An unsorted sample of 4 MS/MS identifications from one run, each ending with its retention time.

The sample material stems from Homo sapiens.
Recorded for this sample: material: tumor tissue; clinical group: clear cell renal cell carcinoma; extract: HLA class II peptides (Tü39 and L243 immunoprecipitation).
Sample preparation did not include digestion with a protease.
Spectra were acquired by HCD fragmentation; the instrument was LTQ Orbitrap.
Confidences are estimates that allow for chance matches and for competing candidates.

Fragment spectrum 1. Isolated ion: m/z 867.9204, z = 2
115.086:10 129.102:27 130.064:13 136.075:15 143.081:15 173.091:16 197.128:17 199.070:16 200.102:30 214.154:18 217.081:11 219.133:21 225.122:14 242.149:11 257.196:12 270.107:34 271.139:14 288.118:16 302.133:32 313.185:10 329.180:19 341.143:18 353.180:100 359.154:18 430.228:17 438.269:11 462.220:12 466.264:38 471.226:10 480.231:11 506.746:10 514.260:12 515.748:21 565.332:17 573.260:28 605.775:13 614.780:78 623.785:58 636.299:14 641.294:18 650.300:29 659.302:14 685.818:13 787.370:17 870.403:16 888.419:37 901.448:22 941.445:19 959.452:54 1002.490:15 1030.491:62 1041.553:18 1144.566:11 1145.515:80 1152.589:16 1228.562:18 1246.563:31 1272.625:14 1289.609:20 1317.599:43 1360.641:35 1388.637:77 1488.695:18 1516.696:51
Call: EDLRSWTAADTAAQIS - confident
What each peak is:
115.086 10 internal-AA-28
129.102 27 unassigned
130.064 13 unassigned
136.075 15 unassigned
143.081 15 internal-AA
173.091 16 internal-TA
197.128 17 unassigned
199.070 16 unassigned
200.102 30 internal-AQ
214.154 18 internal-QI-28
217.081 11 a2
219.133 21 y2
225.122 14 unassigned
242.149 11 internal-QI
257.196 12 unassigned
270.107 34 internal-ADT-18
271.139 14 internal-AAQ
288.118 16 internal-ADT
302.133 32 unassigned
313.185 10 internal-AQI
329.180 19 y3-18
341.143 18 unassigned
353.180 100 unassigned
359.154 18 internal-TAAD
430.228 17 unassigned
438.269 11 unassigned
462.220 12 unassigned
466.264 38 unassigned
471.226 10 b8-18^2+
480.231 11 b8^2+
506.746 10 b9-18^2+
514.260 12 b4
515.748 21 b9^2+
565.332 17 unassigned
573.260 28 b10^2+
605.775 13 unassigned
614.780 78 b11-18^2+
623.785 58 b11^2+
636.299 14 unassigned
641.294 18 unassigned
650.300 29 b12-18^2+
659.302 14 b12^2+
685.818 13 b13-18^2+
787.370 17 b6
870.403 16 b7-18
888.419 37 b7
901.448 22 unassigned
941.445 19 b8-18
959.452 54 b8
1002.490 15 a9
1030.491 62 b9
1041.553 18 unassigned
1144.566 11 unassigned
1145.515 80 b10
1152.589 16 unassigned
1228.562 18 b11-18
1246.563 31 b11
1272.625 14 unassigned
1289.609 20 a12
1317.599 43 b12
1360.641 35 y13-17
1388.637 77 b13
1488.695 18 a14
1516.696 51 b14
Recorded at 65.0 min

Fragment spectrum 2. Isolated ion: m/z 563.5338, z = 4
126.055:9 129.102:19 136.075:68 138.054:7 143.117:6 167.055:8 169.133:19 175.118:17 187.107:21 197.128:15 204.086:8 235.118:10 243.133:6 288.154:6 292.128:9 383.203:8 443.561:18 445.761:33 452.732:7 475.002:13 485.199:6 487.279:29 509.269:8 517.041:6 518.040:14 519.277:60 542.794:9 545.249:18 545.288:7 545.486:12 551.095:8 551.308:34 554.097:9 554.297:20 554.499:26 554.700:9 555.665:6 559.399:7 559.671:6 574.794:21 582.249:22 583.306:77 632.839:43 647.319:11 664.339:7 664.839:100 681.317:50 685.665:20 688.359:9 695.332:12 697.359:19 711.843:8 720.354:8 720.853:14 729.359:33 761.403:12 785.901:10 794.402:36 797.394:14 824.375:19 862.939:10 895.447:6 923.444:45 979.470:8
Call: VPPSQGDLEYQM(ox)STTARAKR - confident
What each peak is:
126.055 9 unassigned
129.102 19 unassigned
136.075 68 imm Y
138.054 7 unassigned
143.117 6 unassigned
167.055 8 unassigned
169.133 19 a2
175.118 17 y1
187.107 21 unassigned
197.128 15 b2
204.086 8 unassigned
235.118 10 unassigned
243.133 6 internal-LE
288.154 6 unassigned
292.128 9 internal-YQ
383.203 8 unassigned
443.561 18 y11^3+
445.761 33 y8^2+
452.732 7 unassigned
475.002 13 unassigned
485.199 6 internal-PSQGD
487.279 29 y9-64^2+
509.269 8 b5
517.041 6 unassigned
518.040 14 unassigned
519.277 60 y9^2+
542.794 9 unassigned
545.249 18 unassigned
545.288 7 unassigned
545.486 12 unassigned
551.095 8 unassigned
551.308 34 y10-64^2+
554.097 9 unassigned
554.297 20 unassigned
554.499 26 unassigned
554.700 9 unassigned
555.665 6 unassigned
559.399 7 unassigned
559.671 6 unassigned
574.794 21 y10-17^2+
582.249 22 internal-PPSQGD
583.306 77 y10^2+
632.839 43 y11-64^2+
647.319 11 unassigned
664.339 7 unassigned
664.839 100 y11^2+
681.317 50 b7
685.665 20 y18^3+
688.359 9 unassigned
695.332 12 unassigned
697.359 19 y12-64^2+
711.843 8 unassigned
720.354 8 y12-18^2+
720.853 14 y12-17^2+
729.359 33 y12^2+
761.403 12 unassigned
785.901 10 y13^2+
794.402 36 b8
797.394 14 unassigned
824.375 19 unassigned
862.939 10 unassigned
895.447 6 a9
923.444 45 b9
979.470 8 y17^2+
Recorded at 35.3 min

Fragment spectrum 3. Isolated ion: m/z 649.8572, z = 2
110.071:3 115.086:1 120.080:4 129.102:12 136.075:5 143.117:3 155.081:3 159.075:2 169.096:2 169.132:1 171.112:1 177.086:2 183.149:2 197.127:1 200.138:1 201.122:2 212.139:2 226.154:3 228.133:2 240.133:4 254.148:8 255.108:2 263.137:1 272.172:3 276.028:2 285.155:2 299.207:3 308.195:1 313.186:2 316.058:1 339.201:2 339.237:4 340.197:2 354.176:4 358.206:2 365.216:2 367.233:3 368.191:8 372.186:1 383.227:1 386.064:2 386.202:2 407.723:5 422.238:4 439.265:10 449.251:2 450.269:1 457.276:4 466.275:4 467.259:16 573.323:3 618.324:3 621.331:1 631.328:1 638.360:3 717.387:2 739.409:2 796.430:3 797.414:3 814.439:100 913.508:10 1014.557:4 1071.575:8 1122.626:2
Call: GGIGTVPVGRVETG - confident
What each peak is:
110.071 3 unassigned
115.086 1 unassigned
120.080 4 unassigned
129.102 12 unassigned
136.075 5 unassigned
143.117 3 internal-GI-28
155.081 3 unassigned
159.075 2 y2-18
169.096 2 unassigned
169.132 1 internal-VP-28
171.112 1 internal-GI
177.086 2 y2
183.149 2 unassigned
197.127 1 internal-VP
200.138 1 a3
201.122 2 internal-TV
212.139 2 unassigned
226.154 3 unassigned
228.133 2 b3
240.133 4 unassigned
254.148 8 internal-PVG
255.108 2 unassigned
263.137 1 unassigned
272.172 3 unassigned
276.028 2 unassigned
285.155 2 b4
299.207 3 unassigned
308.195 1 unassigned
313.186 2 unassigned
316.058 1 unassigned
339.201 2 unassigned
339.237 4 unassigned
340.197 2 unassigned
354.176 4 unassigned
358.206 2 a5
365.216 2 unassigned
367.233 3 unassigned
368.191 8 b5-18
372.186 1 unassigned
383.227 1 unassigned
386.064 2 unassigned
386.202 2 b5
407.723 5 y8^2+
422.238 4 unassigned
439.265 10 unassigned
449.251 2 unassigned
450.269 1 unassigned
457.276 4 unassigned
466.275 4 unassigned
467.259 16 b6-18
573.323 3 unassigned
618.324 3 y6
621.331 1 unassigned
631.328 1 unassigned
638.360 3 internal-PVGRVE
717.387 2 y7
739.409 2 unassigned
796.430 3 y8-18
797.414 3 y8-17
814.439 100 y8
913.508 10 y9
1014.557 4 y10
1071.575 8 y11
1122.626 2 b12
Recorded at 51.1 min

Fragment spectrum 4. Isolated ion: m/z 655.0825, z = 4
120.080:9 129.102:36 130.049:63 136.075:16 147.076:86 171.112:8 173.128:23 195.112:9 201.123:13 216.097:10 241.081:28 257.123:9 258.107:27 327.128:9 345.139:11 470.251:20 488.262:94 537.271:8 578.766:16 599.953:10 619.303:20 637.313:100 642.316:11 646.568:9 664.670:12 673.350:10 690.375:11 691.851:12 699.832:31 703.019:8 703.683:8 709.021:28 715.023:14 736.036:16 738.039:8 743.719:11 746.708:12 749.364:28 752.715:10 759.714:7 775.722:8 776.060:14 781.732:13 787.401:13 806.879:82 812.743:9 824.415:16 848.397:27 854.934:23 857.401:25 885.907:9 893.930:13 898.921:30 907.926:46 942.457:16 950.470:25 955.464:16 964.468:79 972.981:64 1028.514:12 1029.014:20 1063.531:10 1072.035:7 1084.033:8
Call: DDANVVRDRDLEVDTTLKSLSQQ - confident
What each peak is:
120.080 9 unassigned
129.102 36 unassigned
130.049 63 y1-17
136.075 16 unassigned
147.076 86 y1
171.112 8 unassigned
173.128 23 internal-SL-28
195.112 9 unassigned
201.123 13 internal-SL
216.097 10 internal-SQ
241.081 28 unassigned
257.123 9 y2-18
258.107 27 y2-17
327.128 9 unassigned
345.139 11 y3-17
470.251 20 unassigned
488.262 94 unassigned
537.271 8 unassigned
578.766 16 b10^2+
599.953 10 unassigned
619.303 20 unassigned
637.313 100 unassigned
642.316 11 unassigned
646.568 9 unassigned
664.670 12 unassigned
673.350 10 y6-17
690.375 11 y6
691.851 12 unassigned
699.832 31 b12^2+
703.019 8 unassigned
703.683 8 unassigned
709.021 28 unassigned
715.023 14 b19^3+
736.036 16 unassigned
738.039 8 unassigned
743.719 11 unassigned
746.708 12 unassigned
749.364 28 b13^2+
752.715 10 b20^3+
759.714 7 unassigned
775.722 8 unassigned
776.060 14 unassigned
781.732 13 b21^3+
787.401 13 unassigned
806.879 82 b14^2+
812.743 9 unassigned
824.415 16 b22^3+
848.397 27 b15-18^2+
854.934 23 unassigned
857.401 25 b15^2+
885.907 9 unassigned
893.930 13 unassigned
898.921 30 b16-18^2+
907.926 46 b16^2+
942.457 16 unassigned
950.470 25 unassigned
955.464 16 b17-18^2+
964.468 79 b17^2+
972.981 64 unassigned
1028.514 12 b18^2+
1029.014 20 b18^2+ isotope
1063.531 10 unassigned
1072.035 7 b19^2+
1084.033 8 unassigned
Recorded at 65.0 min